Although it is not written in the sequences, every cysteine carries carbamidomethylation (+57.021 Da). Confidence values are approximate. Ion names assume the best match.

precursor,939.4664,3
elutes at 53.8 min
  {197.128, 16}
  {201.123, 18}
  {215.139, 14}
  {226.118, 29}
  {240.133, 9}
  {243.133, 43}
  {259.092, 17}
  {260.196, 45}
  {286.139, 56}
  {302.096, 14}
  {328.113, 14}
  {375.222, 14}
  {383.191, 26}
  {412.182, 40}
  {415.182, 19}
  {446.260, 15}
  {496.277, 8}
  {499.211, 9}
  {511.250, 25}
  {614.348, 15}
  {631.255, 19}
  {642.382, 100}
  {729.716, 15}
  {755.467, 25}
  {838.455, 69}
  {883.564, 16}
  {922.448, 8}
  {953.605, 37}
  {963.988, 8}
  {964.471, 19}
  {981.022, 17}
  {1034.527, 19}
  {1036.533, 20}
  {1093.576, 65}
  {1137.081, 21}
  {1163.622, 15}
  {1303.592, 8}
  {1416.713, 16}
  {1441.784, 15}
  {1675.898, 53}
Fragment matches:
  260.196 y2+
  375.222 y3+
  446.260 y4+
  642.382 y6+
  755.467 y7+
  883.564 y8+
  1441.784 y13+
  1675.898 y15+
  838.455 y15++
  981.022 y18++
  1093.576 y20++
  1137.081 y21++
  286.139 b3+
  415.182 b4+
  631.255 b6+
  1036.533 y19-NH3++
  197.128 int. VP
  201.123 int. SL
  215.139 int. LE-CO
  226.118 int. PQ
  243.133 int. LE
  259.092 int. EE
  383.191 int. GEVP
  412.182 int. PQGE
  496.277 int. PVADI
  511.250 int. PQGEV
Ranking:
1) GDLEESPQGEVPHDSLQDKLPVADIK (confidence 0.99)
Calculated monoisotopic mass: 2815.3876 Da
Precursor error: -3.6 ppm
Bonds covered: 13 of 25
Residues whose order the peaks leave open: G1-L3, P7-Q8, G9-V11, P12-H13, D14-D18, P21-V22, I25-K26

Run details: Derived from Homo sapiens. Sample conditions: clinical group: rheumatoid arthritis; material: CD14+ monocytes; treatment: tocilizumab; time: 4 months; method: LC-MS/MS Q Exactive. Ion dissociation was performed by HCD.